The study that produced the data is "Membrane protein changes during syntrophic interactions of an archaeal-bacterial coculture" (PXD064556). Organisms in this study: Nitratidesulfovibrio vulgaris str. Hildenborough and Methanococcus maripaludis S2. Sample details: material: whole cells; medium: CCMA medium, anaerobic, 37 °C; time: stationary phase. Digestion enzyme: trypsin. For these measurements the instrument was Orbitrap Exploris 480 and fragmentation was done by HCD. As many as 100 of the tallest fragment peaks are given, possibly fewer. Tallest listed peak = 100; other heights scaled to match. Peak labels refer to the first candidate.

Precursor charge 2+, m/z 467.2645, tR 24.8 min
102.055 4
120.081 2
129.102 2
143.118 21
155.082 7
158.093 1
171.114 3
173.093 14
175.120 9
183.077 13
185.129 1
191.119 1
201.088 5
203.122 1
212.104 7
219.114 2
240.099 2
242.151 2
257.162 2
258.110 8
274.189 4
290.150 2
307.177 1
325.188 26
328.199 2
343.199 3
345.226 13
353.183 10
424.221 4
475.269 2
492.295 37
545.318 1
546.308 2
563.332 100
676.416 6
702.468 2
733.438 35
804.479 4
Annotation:
- y1, 175.120
- y2, 274.189
- y3, 345.226
- y4, 492.295
- y5, 563.332
- y6, 676.416
- y7, 733.438
- y8, 804.479
- b2, 201.088
- b3, 258.110
- y1-NH3, 158.093
- y2-NH3, 257.162
- y3-NH3, 328.199
- y4-NH3, 475.269
- y5-NH3, 546.308
- b2-H2O, 183.077
- b3-H2O, 240.099
- b4-H2O, 353.183
- b5-H2O, 424.221
- a1, 102.055
- a2, 173.093
- GI-CO internal, 143.118
- GI internal, 171.114
- IA internal, 185.129
- AF-CO internal, 191.119
- AF internal, 219.114
- AGI internal, 242.151
- AFA internal, 290.150
- Imm-F, 120.081
Candidates, best first:
1. EAGIAFAVR - 99%
Calculated mass: 932.5080 Da; Share of listed intensity explained: 86%; Backbone bonds with an ion: 8 of 8; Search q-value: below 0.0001; Source protein: Methylenetetrahydrofolate reductase (metF, Q72DD2); Position in protein: 249-257; Protein's organism: Nitratidesulfovibrio vulgaris; Stretches of unproven order: none